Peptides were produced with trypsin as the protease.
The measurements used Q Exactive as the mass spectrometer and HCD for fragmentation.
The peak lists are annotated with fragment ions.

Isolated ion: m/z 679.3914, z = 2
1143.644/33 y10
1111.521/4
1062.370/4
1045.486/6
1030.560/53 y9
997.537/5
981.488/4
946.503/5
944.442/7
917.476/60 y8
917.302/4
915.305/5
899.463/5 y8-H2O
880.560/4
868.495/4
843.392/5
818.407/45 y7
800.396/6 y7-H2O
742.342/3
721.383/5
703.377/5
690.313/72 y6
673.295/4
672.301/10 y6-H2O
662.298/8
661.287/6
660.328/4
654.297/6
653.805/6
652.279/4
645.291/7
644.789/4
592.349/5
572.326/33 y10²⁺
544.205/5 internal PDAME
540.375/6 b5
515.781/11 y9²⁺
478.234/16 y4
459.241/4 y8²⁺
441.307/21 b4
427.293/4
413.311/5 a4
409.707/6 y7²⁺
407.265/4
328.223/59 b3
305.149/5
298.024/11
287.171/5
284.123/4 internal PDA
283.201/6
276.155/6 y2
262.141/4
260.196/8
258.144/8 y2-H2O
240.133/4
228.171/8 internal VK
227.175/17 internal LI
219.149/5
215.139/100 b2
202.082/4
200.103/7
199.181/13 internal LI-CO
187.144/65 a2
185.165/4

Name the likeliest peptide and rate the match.
1. TLIIVKPDAMEK	0.99
Likely co-fragmented peptide: SGGLTTTTAEM[Oxidation]FK, charge 2, m/z 680.32; its peaks: 202.082 is b3, 742.342 is y6, 843.392 is y7, 944.442 is y8, 1045.486 is y9